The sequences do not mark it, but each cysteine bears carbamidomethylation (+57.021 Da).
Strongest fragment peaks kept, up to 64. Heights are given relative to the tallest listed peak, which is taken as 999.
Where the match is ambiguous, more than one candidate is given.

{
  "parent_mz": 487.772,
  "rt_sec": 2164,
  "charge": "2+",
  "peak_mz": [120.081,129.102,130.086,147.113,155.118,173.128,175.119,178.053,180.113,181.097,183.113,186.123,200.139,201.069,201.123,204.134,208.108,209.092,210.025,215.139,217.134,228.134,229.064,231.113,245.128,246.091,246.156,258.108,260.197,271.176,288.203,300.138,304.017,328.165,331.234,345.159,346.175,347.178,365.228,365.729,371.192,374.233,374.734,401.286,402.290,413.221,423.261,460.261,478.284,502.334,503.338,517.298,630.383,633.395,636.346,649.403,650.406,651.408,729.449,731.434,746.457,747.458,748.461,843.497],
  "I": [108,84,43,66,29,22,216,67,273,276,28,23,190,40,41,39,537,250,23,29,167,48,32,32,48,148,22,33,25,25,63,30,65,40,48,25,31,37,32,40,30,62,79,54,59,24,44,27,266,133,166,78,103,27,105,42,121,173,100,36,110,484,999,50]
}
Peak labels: 147.113: y1 +K; 260.197: y2 +L; 331.234: y3 +A; 517.298: y5 +AD; 630.383: y6 +L; 729.449: y7 +V; 365.228: y7²⁺; 843.497: y8 +N; 246.091: b2 +MN; 345.159: b3 +V; 129.102: y1-H2O; 130.086: y1-NH3; 229.064: b2-NH3
Peptide call: MNVLADALK, high
Elemental formula: C42H75N11O13S; Monoisotopic mass: 973.5267 Da; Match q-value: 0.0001; Source protein: Small ribosomal subunit protein uS8 (RPS15A, P62244); Order not fixed by the main ion series: A5-D6
Likely also present: QPPFTLIR (2+, m/z 486.29): 175.119: y1; 288.203: y2; 401.286: y3; 502.334: y4; 649.403: y5; 746.457: y6

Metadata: Sample origin: Homo sapiens. The sample: material: oocyte (single cell); time: germinal vesicle stage; treatment: none (immature). Enzyme used for proteolysis: trypsin. Peptides were fragmented with HCD and the spectra were recorded on Q Exactive HF.